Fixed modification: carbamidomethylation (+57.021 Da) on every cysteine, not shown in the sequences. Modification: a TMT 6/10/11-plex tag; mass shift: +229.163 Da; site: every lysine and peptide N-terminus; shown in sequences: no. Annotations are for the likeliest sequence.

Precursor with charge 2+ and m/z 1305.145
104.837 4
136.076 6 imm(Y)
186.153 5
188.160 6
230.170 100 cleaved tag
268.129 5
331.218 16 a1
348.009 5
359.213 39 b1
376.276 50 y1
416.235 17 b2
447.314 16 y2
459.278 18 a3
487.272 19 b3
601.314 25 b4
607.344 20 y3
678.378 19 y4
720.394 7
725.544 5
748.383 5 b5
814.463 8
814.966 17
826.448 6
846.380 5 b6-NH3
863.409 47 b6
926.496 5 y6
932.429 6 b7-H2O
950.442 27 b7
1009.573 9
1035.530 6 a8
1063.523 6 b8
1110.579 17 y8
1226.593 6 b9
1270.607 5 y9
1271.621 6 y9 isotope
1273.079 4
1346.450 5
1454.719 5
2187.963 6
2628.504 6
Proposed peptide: EGANFDSIYICPSTFACAK - 99%
Monoisotopic mass: 2608.2707 Da | Intensity explained: 82% | Bonds covered: 16 of 18 | Source protein: Protein deacetylase HDAC6 (Hdac6, Q9Z2V5) | Species: Mus musculus

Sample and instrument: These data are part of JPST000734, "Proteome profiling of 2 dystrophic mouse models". Derived from Mus musculus. Recorded for this sample: strain: C57BL/6 background; material: tibialis anterior muscle; health: mixed: healthy and Duchenne muscular dystrophy models; time: 80 weeks of age; multiplexed genotypes: wild type, mdx, mdx52 (3 mice each); fraction: IEF fraction 35. The peptides result from digestion with trypsin. Note that the data were acquired on Q Exactive with HCD fragmentation.